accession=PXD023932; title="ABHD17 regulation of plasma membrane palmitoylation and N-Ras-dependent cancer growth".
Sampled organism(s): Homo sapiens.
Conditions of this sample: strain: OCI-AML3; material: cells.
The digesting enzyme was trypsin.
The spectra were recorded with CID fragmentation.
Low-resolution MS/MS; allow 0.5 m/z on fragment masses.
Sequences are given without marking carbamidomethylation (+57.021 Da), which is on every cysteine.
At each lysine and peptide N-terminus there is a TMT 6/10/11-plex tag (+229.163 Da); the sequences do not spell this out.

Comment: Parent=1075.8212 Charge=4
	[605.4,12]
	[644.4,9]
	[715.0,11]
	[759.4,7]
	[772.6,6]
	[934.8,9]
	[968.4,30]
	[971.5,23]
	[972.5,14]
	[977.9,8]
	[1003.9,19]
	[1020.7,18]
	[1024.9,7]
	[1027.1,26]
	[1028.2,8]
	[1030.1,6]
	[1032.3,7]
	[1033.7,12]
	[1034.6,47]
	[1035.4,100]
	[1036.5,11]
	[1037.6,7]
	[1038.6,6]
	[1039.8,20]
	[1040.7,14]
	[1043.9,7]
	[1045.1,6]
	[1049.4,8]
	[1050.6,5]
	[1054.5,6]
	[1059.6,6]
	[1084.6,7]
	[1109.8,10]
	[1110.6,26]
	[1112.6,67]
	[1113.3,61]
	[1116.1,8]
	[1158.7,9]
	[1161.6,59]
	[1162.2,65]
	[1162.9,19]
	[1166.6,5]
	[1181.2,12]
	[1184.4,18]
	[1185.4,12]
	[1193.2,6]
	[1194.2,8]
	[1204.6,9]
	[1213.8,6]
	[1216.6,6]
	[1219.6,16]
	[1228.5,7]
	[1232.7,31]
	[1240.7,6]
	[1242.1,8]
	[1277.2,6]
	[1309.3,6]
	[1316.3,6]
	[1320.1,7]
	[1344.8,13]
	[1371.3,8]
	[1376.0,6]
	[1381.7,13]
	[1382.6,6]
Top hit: unassigned